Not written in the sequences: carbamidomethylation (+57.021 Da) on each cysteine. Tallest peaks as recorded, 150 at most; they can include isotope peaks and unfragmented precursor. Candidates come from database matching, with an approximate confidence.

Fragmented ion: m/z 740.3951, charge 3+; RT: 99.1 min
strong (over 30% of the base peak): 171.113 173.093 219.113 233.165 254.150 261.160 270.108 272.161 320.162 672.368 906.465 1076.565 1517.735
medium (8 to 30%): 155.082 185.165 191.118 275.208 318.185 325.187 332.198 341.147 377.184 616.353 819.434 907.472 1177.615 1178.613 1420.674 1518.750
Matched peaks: 275.21 = y(2) +KK | 672.37 = y(6) | 819.43 = y(7) +F | 906.47 = y(8) +S | 1076.57 = y(10) +GL | 1177.62 = y(11) +T | 1517.74 = y(15) | 171.11 = b(2) +GI | 272.16 = b(3) +T | 254.15 = b(3)-H2O | 325.19 = b(4)-H2O | 155.08 = internal PG | 173.09 = internal TA | 191.12 = internal AF-CO | 219.11 = internal AF | 233.17 = internal FL-CO | 261.16 = internal FL | 270.11 = internal PGD | 320.16 = internal TAF | 332.20 = internal AFL | 341.15 = internal PNE | 907.47 = y(8) iso1 | 1178.61 = y(11) iso1 | 1518.75 = y(15) iso1
First choice: GITAFLVPGDATGLSFGPNEKK
Probability correct: 90%
Other candidates: nothing close
Mods: none; Molecular formula: C101H159N25O31; Calculated mass: 2218.1634 Da; Precursor error: +0.0 ppm; Intensity explained: 94%; Bonds covered: 9 of 21; Observed mass: 2218.163 Da; Order not fixed by the main ion series: G1-I2, A4-V7, P8-A11, G13-L14, G17-E20

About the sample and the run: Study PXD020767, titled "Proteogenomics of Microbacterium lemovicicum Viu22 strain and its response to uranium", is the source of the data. Organism: Microbacterium sp. LEw-1055. The peptides come from proteins digested with trypsin. The measurements were made on Q Exactive HF.